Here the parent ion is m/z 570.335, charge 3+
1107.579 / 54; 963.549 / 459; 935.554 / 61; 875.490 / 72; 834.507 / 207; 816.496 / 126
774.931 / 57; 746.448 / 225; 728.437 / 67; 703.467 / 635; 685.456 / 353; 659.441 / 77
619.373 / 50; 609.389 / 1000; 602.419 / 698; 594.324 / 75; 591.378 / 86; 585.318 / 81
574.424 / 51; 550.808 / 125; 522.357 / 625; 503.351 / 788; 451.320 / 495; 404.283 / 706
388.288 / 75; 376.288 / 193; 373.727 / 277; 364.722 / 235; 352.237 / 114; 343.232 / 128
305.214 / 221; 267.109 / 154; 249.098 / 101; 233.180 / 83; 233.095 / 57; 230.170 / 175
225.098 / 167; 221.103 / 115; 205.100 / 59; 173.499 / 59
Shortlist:
1. (tmtpro)-VVVTMEHSAK(tmtpro), probability 0.99
PTMs: a TMTpro tag on the N-terminus and a TMTpro tag on K10
Molecular formula: C63[13C]14H131N15[15N]4O21S
Monoisotopic mass: 1707.9839 Da
Cleavages seen: 9 of 9
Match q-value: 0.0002
Taxon: Rattus norvegicus
Measured neutral mass: 1707.983 Da
Peaks accounted for: 451.320 [y1] | 522.357 [y2] | 609.389 [y3] | 746.448 [y4] | 373.727 [y4²⁺] | 875.490 [y5] | 1107.579 [y7] | 404.283 [b1] | 503.351 [b2] | 602.419 [b3] | 703.467 [b4] | 834.507 [b5] | 963.549 [b6] | 550.808 [b7²⁺] | 594.324 [b8²⁺] | 591.378 [y3-H2O] | 728.437 [y4-H2O] | 364.722 [y4-H2O²⁺] | 685.456 [b4-H2O] | 816.496 [b5-H2O] | 585.318 [b8-H2O²⁺] | 376.288 [a1] | 574.424 [a3] | 935.554 [a6] | 205.100 [int TM-CO] | 225.098 [int HS] | 233.095 [int TM] | 249.098 [int EH-H2O] | 267.109 [int EH] | 305.214 [cleaved tag]

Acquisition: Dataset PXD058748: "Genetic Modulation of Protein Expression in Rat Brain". The sample material stems from Rattus norvegicus. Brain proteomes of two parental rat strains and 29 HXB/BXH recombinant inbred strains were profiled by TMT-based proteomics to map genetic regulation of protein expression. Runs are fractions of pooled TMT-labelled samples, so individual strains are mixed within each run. Sample conditions: material: whole brain. The peptides result from digestion with trypsin. Run on Orbitrap Fusion, fragmented with HCD.